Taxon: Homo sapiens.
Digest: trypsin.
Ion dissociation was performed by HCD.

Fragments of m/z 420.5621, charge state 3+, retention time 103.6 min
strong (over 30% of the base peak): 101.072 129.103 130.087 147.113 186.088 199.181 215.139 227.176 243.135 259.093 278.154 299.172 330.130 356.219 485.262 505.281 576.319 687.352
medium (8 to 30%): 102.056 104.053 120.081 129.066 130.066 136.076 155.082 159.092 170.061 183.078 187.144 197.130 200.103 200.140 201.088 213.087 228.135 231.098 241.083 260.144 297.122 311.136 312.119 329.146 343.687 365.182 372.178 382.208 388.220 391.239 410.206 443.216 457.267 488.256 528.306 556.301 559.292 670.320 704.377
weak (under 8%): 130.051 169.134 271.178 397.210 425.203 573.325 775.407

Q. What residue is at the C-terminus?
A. K, lysine.

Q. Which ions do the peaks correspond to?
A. 199.181: a2 | 576.319: y5 | 278.154: y2 | 227.176: b2 | 147.113: y1 | 129.103: y1-H2O | 130.087: y1-NH3 | 101.072: Imm-Q | 186.088: internal AN | 505.281: y4 | 485.262: b4 | 259.093: internal EE | 687.352: y6-NH3 | 356.219: b3 | 243.135: internal LE | 299.172: internal ANI | 215.139: internal LE-CO | 330.130: internal EEA | 391.239: y3 | 102.056: Imm-E | 556.301: b5 | 200.140: internal NI-CO | 312.119: internal EEA-H2O | 241.083: internal EE-H2O | 228.135: internal NI | 372.178: internal LEE | 443.216: internal LEEA | 200.103: internal AQ | 528.306: a5 | 104.053: Imm-M | 183.078: internal EA-H2O | 260.144: y2-H2O | 704.377: y6 | 231.098: internal EE-CO | 488.256: y4-NH3 | 329.146: internal EAQ | 201.088: internal EA | 311.136: internal EAQ-H2O | 559.292: y5-NH3 | 457.267: a4

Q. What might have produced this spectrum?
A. LLEEAQANIMK
Confidence: almost certain

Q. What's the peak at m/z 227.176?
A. At m/z 227.176 the ion is b2, which denotes the first 2 residues (LL), charge 1+.

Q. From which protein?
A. Sickle tail protein homolog (KIAA1217, Q5T5P2), residues 990 to 1000.